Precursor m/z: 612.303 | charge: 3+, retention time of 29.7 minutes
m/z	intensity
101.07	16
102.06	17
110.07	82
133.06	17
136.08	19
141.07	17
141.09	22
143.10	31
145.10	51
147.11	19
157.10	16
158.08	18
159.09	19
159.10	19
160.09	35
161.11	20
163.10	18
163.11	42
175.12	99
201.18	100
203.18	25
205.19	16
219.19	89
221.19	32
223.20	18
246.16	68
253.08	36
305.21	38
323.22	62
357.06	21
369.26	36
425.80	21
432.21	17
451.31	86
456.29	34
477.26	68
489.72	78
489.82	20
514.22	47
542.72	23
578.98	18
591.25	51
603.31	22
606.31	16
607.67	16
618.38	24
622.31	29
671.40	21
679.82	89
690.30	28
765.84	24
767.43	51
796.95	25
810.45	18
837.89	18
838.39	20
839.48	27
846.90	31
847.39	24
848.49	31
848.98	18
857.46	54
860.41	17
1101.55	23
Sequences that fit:
  (+304.21)-GN(+0.98)DRDDWSQPLAR	0.99
Formula: C70[13C]7H119N24[15N]O27
Intensity explained: 28%
Bond coverage: 7 of 12
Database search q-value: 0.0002
From protein: RNA helicase (C7M84_006115, A0A3R7PL42)
Residues: 217-229
Protein's organism: Penaeus vannamei
Observed mass: 1833.887 Da
Order not shown by the fragments: G1-N2, R4-D5, W7-Q9, P10-L11
Fragment ions: 175.12: y(1)+ +R; 246.16: y(2)+ +A; 456.29: y(4)+ +PL; 857.46: y(7)+ +WSQ; 622.31: y(10)++ +RDD; 679.82: y(11)++ +D; 477.26: b(2)+ +(+304.21)-GN(+0.98); 432.21: b(5)++ +DRD; 489.72: b(6)++ +D; 690.30: b(9)++ +WSQ; 606.31: parent-H2O+++; 101.07: imm Q; 159.09: imm W

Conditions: Sample from Penaeus vannamei. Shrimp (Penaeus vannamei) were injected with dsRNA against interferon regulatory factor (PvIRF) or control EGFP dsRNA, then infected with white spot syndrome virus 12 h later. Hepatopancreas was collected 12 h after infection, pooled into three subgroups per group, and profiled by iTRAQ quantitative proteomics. Hepatopancreas protein extraction, iTRAQ labelling of pooled subgroups (3 per group), LC-MS/MS on a Q Exactive HF. Experimental condition: material: hepatopancreas; treatment: white spot syndrome virus infection; time: 12 h post infection. The peptides come from proteins digested with trypsin. For these measurements the instrument was Q Exactive HF.